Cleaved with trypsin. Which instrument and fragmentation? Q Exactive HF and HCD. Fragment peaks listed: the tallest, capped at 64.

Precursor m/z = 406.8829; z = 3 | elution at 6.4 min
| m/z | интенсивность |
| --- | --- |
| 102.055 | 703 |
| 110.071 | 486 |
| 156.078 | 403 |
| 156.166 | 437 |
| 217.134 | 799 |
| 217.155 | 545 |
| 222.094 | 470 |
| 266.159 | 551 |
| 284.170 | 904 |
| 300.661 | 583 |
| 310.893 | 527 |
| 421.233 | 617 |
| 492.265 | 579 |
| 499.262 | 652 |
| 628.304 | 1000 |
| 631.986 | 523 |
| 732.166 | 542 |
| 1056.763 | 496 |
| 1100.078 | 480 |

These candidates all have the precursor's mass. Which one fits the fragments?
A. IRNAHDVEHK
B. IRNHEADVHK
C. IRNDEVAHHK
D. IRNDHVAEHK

C fits best.

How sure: 0.99
What each peak is:
| m/z | ion |
|---|---|
| 284.17 | y2 +HK |
| 421.23 | y3 +H |
| 492.27 | y4 +A |
| 499.26 | b4 |
| 628.30 | b5 +E |
| 266.16 | y2-H2O |
| 102.06 | imm. E |
| 110.07 | imm. H |